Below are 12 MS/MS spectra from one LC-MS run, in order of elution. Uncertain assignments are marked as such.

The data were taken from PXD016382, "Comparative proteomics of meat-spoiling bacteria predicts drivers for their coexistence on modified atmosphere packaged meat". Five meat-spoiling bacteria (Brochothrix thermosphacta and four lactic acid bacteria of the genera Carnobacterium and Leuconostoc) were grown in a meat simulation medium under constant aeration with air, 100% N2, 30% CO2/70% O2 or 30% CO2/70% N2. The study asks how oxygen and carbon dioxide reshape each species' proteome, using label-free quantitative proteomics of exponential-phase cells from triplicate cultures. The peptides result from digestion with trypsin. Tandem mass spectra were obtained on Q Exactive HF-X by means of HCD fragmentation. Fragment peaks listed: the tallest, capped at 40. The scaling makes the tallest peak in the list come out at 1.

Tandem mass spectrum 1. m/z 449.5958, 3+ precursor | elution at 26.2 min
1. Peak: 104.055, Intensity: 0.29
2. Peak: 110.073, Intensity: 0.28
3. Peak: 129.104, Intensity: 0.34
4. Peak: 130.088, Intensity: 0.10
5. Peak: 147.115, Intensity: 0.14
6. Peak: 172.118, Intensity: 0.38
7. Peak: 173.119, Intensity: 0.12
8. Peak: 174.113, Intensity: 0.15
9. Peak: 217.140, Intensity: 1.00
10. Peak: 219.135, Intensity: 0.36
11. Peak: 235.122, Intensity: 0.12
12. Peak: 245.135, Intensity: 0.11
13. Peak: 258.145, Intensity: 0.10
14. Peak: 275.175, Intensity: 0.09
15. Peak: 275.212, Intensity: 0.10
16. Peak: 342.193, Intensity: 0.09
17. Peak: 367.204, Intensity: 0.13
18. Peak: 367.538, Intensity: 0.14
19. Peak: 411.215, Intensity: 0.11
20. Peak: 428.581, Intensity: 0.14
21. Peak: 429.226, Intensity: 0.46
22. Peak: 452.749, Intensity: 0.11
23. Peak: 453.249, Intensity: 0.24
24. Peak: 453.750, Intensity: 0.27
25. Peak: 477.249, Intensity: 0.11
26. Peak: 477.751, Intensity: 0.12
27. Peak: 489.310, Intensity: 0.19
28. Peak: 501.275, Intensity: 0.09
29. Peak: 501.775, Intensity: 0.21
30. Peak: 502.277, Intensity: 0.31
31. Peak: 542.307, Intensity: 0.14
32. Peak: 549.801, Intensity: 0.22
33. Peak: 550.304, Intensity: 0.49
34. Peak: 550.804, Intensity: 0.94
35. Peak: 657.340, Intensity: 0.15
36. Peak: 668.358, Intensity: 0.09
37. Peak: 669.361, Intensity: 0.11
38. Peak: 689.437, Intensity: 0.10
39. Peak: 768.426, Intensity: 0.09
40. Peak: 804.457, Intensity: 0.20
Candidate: RGQSIDTVDVKK with an M+1 precursor
How sure: high, 99%
Interpreted peaks: 129.104 [y_1-H2O] | 130.088 [y_1-NH3] | 147.115 [y_1] | 275.212 [y_2] | 342.193 [b_3] | 411.215 [b_4-H2O] | 429.226 [b_4] | 489.310 [y_4] | 542.307 [b_5] | 657.340 [b_6] | 804.457 [y_7]

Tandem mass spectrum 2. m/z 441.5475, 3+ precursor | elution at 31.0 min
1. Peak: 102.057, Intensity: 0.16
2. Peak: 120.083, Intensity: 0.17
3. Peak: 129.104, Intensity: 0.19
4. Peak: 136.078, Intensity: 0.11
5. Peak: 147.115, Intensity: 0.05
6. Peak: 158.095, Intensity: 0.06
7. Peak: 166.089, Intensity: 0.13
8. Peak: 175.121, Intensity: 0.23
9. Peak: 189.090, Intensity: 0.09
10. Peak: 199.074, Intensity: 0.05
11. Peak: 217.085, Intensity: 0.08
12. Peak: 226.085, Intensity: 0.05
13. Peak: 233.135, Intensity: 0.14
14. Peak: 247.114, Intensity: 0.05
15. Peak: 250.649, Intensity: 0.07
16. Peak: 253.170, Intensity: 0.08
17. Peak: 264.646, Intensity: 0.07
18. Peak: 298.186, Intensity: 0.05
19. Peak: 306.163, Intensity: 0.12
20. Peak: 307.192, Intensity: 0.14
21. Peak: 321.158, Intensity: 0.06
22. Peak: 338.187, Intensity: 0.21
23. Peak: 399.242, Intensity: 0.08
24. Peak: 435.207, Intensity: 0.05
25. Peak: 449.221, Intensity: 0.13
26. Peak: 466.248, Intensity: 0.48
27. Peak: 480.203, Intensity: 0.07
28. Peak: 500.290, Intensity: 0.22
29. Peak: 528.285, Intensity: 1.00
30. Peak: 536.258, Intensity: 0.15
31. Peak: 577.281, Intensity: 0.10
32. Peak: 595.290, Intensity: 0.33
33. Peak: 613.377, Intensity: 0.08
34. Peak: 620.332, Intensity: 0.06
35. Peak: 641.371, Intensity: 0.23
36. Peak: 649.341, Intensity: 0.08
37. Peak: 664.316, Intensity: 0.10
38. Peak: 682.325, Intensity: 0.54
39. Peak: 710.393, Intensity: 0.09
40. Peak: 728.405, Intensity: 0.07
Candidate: ENADDKITEMR with an M+1 precursor
How sure: fairly high, 90%
Interpreted peaks: 102.057 [a_1] | 158.095 [y_1-NH3] | 175.121 [y_1] | 226.085 [b_2-H2O] | 306.163 [y_2] | 435.207 [y_3] | 536.258 [y_4] | 649.341 [y_5]

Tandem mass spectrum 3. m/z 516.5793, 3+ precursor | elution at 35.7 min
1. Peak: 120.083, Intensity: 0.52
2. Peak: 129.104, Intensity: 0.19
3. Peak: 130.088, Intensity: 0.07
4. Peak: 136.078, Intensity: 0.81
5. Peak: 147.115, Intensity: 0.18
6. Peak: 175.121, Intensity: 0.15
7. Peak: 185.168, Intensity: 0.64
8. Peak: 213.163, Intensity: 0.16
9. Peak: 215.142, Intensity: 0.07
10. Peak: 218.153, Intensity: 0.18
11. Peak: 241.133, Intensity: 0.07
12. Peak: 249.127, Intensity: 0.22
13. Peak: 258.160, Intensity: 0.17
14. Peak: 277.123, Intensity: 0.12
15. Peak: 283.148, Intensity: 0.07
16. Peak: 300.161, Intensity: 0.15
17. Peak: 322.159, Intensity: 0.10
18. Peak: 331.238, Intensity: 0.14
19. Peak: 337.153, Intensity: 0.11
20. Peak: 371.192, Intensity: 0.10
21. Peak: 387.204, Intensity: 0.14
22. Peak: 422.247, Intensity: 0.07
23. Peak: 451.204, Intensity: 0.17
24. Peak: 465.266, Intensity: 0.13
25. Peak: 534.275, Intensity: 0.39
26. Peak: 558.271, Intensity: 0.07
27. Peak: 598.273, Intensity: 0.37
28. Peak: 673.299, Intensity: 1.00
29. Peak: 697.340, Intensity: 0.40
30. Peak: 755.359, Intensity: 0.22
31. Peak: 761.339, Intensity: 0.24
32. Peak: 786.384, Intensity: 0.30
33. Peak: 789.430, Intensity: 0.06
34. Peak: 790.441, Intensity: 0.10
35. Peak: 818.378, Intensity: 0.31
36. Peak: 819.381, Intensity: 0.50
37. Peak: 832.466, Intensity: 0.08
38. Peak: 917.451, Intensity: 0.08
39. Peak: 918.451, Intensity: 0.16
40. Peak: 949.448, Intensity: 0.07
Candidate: TREGNDLYFEM[Oxidation]R with an M+1 precursor
How sure: high, 99%
Interpreted peaks: 120.083 [immonium F] | 136.078 [immonium Y] | 175.121 [y_1] | 241.133 [b_2-NH3] | 249.127 [FE-CO internal] | 258.160 [b_2] | 277.123 [FE internal] | 322.159 [y_2] | 337.153 [b_6^2] | 387.204 [b_3] | 451.204 [y_3] | 534.275 [y_4-CH4SO] | 558.271 [b_5] | 598.273 [y_4] | 673.299 [b_6] | 697.340 [y_5-CH4SO] | 761.339 [y_5] | 786.384 [b_7] | 949.448 [b_8]

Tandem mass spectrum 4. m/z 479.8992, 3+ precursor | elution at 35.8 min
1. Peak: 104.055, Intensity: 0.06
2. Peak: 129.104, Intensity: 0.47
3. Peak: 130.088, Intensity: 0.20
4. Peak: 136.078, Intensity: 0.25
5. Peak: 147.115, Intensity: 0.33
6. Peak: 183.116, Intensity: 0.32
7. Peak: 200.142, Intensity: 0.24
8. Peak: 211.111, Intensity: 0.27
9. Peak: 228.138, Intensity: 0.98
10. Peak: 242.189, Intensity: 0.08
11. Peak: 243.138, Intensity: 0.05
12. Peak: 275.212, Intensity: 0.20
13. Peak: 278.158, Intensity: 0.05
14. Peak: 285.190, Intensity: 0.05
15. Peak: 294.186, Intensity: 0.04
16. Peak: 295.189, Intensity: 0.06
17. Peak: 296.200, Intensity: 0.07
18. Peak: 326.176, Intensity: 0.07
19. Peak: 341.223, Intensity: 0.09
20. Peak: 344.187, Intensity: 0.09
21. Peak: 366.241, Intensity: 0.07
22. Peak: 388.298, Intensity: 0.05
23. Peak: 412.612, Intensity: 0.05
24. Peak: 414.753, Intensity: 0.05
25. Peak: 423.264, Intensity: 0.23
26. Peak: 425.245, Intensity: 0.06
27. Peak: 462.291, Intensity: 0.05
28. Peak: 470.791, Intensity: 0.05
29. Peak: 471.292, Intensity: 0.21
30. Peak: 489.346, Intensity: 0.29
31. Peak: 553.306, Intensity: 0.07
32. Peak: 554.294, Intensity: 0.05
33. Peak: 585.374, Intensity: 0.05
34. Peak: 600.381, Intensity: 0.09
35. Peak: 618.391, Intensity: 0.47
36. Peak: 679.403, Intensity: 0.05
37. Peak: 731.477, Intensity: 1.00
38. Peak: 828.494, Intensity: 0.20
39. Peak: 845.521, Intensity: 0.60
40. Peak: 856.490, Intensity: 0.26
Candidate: KVGNYMTSYDMK with an M+1 precursor
How sure: very low, 30%
Alternatives: something else (medium, 70%)
Interpreted peaks: 104.055 [immonium M] | 130.088 [y_1-NH3] | 136.078 [immonium Y] | 147.115 [y_1] | 278.158 [y_2] | 285.190 [b_3]

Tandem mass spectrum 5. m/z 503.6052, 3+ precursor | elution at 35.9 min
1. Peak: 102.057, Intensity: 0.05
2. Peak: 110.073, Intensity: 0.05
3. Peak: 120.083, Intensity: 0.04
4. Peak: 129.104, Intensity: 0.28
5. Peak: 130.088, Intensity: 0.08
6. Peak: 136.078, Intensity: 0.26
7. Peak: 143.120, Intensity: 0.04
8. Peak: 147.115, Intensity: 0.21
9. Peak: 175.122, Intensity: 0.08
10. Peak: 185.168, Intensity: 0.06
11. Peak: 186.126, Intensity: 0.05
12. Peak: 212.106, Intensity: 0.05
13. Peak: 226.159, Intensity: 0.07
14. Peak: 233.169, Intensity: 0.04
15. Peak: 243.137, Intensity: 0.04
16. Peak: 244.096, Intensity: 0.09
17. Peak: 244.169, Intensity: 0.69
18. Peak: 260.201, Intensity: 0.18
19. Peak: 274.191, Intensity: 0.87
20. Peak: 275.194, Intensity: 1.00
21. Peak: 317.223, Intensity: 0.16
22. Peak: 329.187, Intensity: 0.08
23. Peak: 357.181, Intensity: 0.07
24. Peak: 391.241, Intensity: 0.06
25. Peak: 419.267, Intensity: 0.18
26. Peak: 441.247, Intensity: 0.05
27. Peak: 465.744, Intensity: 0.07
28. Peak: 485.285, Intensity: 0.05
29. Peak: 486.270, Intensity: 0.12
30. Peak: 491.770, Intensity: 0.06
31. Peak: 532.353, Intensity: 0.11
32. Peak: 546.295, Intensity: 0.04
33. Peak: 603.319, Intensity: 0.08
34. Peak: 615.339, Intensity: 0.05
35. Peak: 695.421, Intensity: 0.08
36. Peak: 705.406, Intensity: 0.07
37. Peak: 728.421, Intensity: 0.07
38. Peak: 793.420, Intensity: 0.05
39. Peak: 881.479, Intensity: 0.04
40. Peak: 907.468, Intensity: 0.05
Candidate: NPNSLTGEYLSGKK with an M+1 precursor
How sure: high, 99%
Interpreted peaks: 102.057 [immonium E] | 129.104 [y_1-H2O] | 130.088 [y_1-NH3] | 136.078 [immonium Y] | 147.115 [y_1] | 212.106 [b_2] | 419.267 [y_4] | 441.247 [y_8^2] | 491.770 [y_9^2] | 532.353 [y_5] | 695.421 [y_6] | 881.479 [y_8]

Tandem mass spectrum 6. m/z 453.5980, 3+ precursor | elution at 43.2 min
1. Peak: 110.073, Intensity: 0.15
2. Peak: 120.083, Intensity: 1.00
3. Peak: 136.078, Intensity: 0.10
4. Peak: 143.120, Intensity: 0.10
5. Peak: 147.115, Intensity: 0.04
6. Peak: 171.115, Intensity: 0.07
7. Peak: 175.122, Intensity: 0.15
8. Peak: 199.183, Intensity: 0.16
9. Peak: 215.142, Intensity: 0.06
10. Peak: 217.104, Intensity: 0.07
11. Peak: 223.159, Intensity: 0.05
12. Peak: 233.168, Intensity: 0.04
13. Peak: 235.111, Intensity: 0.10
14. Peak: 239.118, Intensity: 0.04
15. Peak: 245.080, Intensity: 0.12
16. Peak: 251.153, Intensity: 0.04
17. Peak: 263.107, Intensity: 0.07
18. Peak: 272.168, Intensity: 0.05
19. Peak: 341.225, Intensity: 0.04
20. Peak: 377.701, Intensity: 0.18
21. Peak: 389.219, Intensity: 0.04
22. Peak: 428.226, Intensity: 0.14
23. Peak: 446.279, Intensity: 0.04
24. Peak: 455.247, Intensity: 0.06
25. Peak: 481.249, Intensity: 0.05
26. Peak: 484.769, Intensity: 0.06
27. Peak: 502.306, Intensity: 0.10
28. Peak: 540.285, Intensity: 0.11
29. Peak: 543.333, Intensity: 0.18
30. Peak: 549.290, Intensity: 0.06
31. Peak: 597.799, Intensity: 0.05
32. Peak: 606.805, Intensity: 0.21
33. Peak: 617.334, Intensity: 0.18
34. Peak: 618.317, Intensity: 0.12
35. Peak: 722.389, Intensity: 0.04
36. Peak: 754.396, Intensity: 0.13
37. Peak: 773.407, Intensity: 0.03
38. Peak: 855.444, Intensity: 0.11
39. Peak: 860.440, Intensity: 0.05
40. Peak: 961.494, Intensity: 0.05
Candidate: IIGLTSSAHSLMK with an M+1 precursor
How sure: medium, 70%
Alternatives: something else (very low, 30%)
Interpreted peaks: 110.073 [immonium H] | 147.115 [y_1] | 199.183 [a_2] | 481.249 [y_9^2] | 773.407 [y_7] | 860.440 [y_8] | 961.494 [y_9]

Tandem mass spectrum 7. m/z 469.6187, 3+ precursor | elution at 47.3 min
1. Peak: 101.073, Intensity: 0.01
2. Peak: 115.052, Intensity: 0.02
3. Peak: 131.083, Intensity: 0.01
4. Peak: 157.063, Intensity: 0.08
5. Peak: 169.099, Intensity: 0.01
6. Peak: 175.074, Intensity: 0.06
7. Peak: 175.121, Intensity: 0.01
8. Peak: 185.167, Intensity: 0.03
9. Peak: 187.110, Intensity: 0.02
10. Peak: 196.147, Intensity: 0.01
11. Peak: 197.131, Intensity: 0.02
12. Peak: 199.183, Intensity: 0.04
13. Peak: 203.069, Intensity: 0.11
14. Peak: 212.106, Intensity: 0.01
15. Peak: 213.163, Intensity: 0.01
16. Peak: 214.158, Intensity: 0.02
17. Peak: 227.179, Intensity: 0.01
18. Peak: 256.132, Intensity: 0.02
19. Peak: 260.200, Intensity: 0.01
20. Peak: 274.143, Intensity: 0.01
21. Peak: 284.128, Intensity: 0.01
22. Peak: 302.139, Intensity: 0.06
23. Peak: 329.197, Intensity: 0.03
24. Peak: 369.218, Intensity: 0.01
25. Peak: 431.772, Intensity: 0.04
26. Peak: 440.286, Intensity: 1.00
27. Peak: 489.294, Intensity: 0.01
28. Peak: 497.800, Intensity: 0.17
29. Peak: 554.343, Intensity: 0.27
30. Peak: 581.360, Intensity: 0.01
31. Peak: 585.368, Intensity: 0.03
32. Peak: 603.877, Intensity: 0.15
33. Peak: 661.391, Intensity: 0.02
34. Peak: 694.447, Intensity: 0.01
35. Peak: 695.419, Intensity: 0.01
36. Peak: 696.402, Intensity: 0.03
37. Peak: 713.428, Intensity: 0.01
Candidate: QLPNLTIHLQTK with an M+1 precursor
How sure: low, 55%
Alternatives: something else (low, 45%)
Interpreted peaks: 101.073 [a_1] | 214.158 [a_2] | 489.294 [y_4]

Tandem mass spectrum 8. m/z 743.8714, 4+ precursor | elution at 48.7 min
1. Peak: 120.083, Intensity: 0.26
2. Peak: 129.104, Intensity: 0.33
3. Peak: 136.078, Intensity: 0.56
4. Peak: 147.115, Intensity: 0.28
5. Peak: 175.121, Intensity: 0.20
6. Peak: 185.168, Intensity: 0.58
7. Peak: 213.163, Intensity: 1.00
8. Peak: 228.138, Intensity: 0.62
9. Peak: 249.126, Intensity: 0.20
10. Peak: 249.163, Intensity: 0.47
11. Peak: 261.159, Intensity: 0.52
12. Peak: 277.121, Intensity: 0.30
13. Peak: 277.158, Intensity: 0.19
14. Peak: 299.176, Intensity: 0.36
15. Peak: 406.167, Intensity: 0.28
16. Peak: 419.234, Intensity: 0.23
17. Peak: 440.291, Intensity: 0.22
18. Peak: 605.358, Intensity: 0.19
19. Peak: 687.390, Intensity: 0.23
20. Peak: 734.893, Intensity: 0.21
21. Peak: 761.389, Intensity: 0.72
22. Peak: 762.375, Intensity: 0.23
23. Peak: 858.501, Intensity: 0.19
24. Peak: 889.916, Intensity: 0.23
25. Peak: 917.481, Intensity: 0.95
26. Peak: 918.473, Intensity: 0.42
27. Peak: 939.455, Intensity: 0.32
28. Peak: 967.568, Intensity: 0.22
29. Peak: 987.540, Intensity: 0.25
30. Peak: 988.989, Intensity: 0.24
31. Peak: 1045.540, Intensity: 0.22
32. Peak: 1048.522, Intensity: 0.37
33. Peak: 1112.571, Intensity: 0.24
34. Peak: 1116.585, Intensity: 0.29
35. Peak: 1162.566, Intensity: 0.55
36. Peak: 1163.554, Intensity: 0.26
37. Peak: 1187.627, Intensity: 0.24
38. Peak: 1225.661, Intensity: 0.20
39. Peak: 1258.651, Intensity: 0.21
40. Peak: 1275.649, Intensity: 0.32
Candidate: YLSENQFLVVGNDHLGHGDSVATVEDR with an M+1 precursor
How sure: low, 55%
Alternatives: something else (low, 45%)
Interpreted peaks: 120.083 [immonium F] | 136.078 [immonium Y] | 175.121 [y_1] | 249.163 [a_2] | 277.158 [b_2] | 889.916 [y_17^2] | 939.455 [y_18^2] | 988.989 [y_19^2] | 1045.540 [y_20^2]

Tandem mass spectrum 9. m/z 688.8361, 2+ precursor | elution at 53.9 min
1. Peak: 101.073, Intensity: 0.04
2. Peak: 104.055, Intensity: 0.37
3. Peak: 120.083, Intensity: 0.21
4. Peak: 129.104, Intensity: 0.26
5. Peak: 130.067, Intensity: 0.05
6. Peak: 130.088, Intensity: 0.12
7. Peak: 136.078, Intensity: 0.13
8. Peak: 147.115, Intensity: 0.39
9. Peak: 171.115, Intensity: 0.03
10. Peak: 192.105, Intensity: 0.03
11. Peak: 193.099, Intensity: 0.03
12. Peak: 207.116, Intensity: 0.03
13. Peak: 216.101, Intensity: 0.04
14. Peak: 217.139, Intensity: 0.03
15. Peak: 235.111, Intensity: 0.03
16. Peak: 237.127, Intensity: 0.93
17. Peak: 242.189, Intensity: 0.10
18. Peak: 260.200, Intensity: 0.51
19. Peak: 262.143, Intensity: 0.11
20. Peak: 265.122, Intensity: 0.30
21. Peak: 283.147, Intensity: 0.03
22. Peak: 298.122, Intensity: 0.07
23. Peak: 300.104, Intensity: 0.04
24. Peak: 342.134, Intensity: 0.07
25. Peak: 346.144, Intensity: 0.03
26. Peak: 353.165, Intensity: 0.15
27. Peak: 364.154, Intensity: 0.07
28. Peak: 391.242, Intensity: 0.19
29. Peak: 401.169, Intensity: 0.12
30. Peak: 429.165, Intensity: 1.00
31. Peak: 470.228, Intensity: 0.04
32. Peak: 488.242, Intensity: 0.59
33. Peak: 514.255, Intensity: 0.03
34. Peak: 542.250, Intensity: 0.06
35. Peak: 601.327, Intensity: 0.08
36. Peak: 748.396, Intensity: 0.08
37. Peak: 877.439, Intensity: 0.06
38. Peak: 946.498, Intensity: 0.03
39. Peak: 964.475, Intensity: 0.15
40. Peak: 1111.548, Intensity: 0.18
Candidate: TYFSEFLPEDK with an M+1 precursor
How sure: high, 99%
Interpreted peaks: 120.083 [immonium F] | 129.104 [y_1-H2O] | 130.088 [y_1-NH3] | 136.078 [immonium Y] | 147.115 [y_1] | 207.116 [FS-CO internal] | 235.111 [FS internal] | 237.127 [a_2] | 262.143 [y_2] | 265.122 [b_2] | 342.134 [PED internal] | 346.144 [FSE-H2O internal] | 364.154 [FSE internal] | 470.228 [y_4-H2O] | 488.242 [y_4] | 601.327 [y_5] | 748.396 [y_6] | 877.439 [y_7] | 964.475 [y_8] | 1111.548 [y_9]

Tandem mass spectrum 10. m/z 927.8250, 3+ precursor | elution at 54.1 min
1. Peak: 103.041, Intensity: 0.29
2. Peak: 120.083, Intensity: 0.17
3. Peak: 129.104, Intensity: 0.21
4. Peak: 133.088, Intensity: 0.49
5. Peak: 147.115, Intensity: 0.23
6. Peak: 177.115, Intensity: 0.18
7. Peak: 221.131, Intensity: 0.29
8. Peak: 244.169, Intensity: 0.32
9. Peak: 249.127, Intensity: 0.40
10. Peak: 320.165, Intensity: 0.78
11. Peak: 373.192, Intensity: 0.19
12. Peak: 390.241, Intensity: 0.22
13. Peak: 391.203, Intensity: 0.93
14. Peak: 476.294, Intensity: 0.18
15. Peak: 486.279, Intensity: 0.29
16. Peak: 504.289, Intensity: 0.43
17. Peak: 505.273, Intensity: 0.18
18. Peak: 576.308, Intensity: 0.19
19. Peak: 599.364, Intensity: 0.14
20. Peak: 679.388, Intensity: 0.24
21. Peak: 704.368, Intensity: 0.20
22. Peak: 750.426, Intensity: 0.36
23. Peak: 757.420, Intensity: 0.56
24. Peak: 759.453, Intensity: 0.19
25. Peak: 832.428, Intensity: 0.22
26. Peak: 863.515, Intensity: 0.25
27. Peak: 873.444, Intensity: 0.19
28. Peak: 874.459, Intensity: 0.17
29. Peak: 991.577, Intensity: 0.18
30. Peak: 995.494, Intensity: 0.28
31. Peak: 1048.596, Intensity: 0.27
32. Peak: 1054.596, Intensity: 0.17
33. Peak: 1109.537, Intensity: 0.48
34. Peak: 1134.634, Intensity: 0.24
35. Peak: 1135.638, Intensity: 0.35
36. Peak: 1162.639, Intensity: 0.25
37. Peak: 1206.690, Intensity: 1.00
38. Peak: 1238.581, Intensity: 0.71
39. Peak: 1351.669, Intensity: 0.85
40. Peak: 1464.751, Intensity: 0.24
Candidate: KLEGTDIPSITSDNFNGGALAANYALK with an M+1 precursor
How sure: fairly high, 85%
Alternatives: something else (very low, 15%)
Interpreted peaks: 120.083 [immonium F] | 129.104 [y_1-H2O] | 147.115 [y_1] | 177.115 [b_3-H2O^2] | 476.294 [y_4-H2O] | 679.388 [y_6] | 750.426 [y_7] | 757.420 [b_7] | 863.515 [y_8] | 991.577 [y_10] | 1048.596 [y_11] | 1054.596 [b_10] | 1162.639 [y_12]

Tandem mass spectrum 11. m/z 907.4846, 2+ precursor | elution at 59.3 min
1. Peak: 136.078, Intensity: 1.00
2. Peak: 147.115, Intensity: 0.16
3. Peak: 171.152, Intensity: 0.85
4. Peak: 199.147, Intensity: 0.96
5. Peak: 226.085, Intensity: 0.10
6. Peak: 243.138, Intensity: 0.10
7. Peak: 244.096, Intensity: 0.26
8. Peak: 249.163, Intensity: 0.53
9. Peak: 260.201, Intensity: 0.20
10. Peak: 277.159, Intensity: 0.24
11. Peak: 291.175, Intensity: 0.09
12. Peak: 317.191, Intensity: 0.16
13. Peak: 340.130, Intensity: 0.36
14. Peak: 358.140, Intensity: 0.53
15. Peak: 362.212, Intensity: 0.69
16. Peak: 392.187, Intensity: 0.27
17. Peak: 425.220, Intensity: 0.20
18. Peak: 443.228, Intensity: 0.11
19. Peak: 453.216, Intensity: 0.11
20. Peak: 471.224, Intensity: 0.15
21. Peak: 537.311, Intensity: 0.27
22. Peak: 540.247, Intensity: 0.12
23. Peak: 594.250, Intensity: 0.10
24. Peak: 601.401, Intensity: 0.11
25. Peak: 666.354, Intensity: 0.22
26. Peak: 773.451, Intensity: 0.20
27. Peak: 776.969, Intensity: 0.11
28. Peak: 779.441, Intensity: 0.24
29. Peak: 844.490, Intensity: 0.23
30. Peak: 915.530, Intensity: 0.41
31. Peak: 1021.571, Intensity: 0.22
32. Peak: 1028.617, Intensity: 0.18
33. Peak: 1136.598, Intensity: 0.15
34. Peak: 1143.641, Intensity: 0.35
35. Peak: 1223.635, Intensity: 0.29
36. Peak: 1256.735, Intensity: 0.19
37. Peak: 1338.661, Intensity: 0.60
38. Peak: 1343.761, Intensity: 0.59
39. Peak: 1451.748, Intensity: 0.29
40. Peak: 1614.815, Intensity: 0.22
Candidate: VVYLDSDLELENYLK with an M+1 precursor
How sure: high, 99%
Interpreted peaks: 136.078 [immonium Y] | 147.115 [y_1] | 171.152 [a_2] | 199.147 [b_2] | 226.085 [EN-H2O internal] | 243.138 [LE internal] | 244.096 [EN internal] | 249.163 [YL-CO internal] | 260.201 [y_2] | 277.159 [YL internal] | 362.212 [b_3] | 392.187 [YLD internal] | 537.311 [y_4] | 666.354 [y_5] | 779.441 [y_6] | 1021.571 [y_8] | 1136.598 [y_9] | 1223.635 [y_10] | 1338.661 [y_11] | 1451.748 [y_12] | 1614.815 [y_13]

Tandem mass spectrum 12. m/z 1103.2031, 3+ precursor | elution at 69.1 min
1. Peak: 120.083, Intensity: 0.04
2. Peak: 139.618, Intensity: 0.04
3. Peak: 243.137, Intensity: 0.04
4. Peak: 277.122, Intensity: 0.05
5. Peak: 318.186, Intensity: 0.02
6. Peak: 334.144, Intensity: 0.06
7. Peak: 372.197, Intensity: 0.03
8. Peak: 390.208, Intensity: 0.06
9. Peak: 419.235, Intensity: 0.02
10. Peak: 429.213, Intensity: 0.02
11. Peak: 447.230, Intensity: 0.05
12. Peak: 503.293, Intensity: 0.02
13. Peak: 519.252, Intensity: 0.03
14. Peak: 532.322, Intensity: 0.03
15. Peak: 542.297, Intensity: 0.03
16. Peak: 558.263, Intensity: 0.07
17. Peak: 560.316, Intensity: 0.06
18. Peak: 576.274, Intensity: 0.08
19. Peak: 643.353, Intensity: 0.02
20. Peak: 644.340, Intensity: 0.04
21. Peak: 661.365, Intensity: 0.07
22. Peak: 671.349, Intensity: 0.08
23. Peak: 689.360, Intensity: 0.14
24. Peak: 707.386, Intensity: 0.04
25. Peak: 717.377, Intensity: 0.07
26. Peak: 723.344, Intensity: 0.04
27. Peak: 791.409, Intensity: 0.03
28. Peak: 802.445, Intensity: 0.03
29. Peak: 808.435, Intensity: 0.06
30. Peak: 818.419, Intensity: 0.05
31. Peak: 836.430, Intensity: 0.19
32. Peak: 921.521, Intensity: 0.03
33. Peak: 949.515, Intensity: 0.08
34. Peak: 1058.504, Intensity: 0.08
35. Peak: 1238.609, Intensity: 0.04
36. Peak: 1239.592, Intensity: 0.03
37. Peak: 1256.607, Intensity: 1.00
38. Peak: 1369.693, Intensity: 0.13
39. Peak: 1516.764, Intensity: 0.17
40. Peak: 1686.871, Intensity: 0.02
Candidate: no peptide assigned